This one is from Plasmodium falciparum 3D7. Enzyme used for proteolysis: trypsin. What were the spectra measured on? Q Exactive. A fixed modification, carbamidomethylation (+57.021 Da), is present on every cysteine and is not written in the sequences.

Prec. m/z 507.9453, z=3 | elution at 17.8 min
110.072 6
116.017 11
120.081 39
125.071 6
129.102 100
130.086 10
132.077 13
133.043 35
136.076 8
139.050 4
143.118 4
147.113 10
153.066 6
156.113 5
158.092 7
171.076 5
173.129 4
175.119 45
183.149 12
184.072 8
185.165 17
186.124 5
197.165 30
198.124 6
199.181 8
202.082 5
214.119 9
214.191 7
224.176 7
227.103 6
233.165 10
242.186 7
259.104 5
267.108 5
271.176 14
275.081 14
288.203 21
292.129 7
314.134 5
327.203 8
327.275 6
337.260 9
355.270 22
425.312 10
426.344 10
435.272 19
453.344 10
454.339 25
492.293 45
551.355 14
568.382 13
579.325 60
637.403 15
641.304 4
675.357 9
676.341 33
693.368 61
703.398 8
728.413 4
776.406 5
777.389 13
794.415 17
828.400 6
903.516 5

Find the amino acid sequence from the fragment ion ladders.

From precursor m/z 507.9453 and charge 3+, the neutral mass comes to 1520.814 Da.

y series | from C-terminus | start H2O + H+ (19.018):
y1 175.119: +156.101 = R
y2 288.203: +113.084 = L/I
y3 435.272: +147.069 = F
y4 492.293: +57.021 = G
y5 579.325: +87.032 = S
y6 693.368: +114.043 = N
y7 794.415: +101.047 = T
MH+ minus the last y ion: 727.41 = residues left unassigned

Beginning at a proton (1.007), read the b ions from the N-terminus:
b2 242.186: +241.179 = tentatively K + L/I, order unknown
b3 355.270: +113.084 = L/I
b4 454.339: +99.069 = V
b5 568.382: +114.043 = N
b6 728.413: +160.031 = C(+57.02)

So far the sequence reads [241.179]LVNCTNSGFLR, with masses in place of the unread parts. Read L as L or I.

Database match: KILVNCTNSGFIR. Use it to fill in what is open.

KI weighs 241.179, for the gap of 241.179.
Its calculated mass is 1520.813 Da, and the precursor gives 1520.814.

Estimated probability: 0.99
Annotated peaks: 120.081 = immonium F | 133.043 = immonium C(cam) | 158.092 = y1-NH3+ | 175.119 = y1+ | 184.072 = int. NS-H2O | 186.124 = int. VN-CO | 202.082 = int. NS | 214.119 = int. VN | 214.191 = a2+ | 224.176 = b2-H2O+ | 242.186 = b2+ | 259.104 = int. NSG | 271.176 = y2-NH3+ | 275.081 = int. NC | 288.203 = y2+ | 292.129 = int. SGF | 327.203 = int. LVN | 327.275 = a3+ | 337.260 = b3-H2O+ | 355.270 = b3+ | 426.344 = a4+ | 435.272 = y3+ | 454.339 = b4+ | 492.293 = y4+ | 551.355 = b5-NH3+ | 568.382 = b5+ | 579.325 = y5+ | 675.357 = y6-H2O+ | 676.341 = y6-NH3+ | 693.368 = y6+ | 728.413 = b6+ | 776.406 = y7-H2O+ | 777.389 = y7-NH3+ | 794.415 = y7+